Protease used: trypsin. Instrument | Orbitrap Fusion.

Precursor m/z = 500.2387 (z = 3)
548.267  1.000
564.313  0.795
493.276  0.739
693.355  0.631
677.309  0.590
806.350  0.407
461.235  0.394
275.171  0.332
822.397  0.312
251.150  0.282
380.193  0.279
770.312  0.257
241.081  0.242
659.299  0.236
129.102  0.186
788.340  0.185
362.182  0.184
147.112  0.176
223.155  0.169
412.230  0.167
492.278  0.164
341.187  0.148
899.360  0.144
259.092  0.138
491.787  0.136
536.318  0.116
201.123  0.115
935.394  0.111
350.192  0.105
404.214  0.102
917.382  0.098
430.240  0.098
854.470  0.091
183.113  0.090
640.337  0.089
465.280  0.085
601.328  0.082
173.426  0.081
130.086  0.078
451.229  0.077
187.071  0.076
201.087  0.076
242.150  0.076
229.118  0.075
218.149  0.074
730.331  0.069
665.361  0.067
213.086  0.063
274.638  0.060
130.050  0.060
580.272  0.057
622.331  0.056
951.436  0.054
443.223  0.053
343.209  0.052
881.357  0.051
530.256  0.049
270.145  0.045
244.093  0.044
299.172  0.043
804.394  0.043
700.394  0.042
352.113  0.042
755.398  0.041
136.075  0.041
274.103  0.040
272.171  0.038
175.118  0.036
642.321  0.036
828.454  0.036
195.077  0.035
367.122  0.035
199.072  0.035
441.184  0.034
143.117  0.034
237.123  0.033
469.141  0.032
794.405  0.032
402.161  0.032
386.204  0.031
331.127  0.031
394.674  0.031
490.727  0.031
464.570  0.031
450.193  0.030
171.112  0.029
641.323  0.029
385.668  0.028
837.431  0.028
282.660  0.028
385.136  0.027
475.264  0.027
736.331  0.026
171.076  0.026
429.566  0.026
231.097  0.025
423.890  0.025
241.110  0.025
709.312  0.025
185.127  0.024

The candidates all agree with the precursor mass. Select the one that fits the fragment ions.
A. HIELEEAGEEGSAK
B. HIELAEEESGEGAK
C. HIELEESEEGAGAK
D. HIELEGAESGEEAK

Answer: B
Number of matched b and y ions: 8 for A, 18 for B, 7 for C and 6 for D.

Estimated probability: 99%
Ions assigned:
y(1)-H2O	129.102
y(1)-NH3	130.086
y(1)	147.112
internal LA	185.127
internal GE	187.071
internal AE	201.087
y(2)-NH3	201.123
y(2)	218.149
a(2)	223.155
internal EE-CO	231.097
internal EE-H2O	241.081
internal GEG	244.093
b(2)	251.150
internal EE	259.092
internal ESG	274.103
y(6)^2+	274.638
y(3)	275.171
b(5)^2+	282.660
internal SGEG	331.127
b(3)-H2O	362.182
b(3)	380.193
y(4)-H2O	386.204
y(8)-H2O^2+	394.674
y(4)	404.214
y(5)-H2O	443.223
y(5)	461.235
a(4)	465.280
b(4)-H2O	475.264
b(4)	493.276
y(6)-H2O	530.256
a(5)	536.318
y(6)	548.267
b(5)	564.313
y(7)-H2O	659.299
a(6)	665.361
y(7)	677.309
b(6)	693.355
y(8)-H2O	788.340
a(7)	794.405
b(7)-H2O	804.394
y(8)	806.350
b(7)	822.397
y(9)-H2O	917.382
y(9)	935.394
b(8)	951.436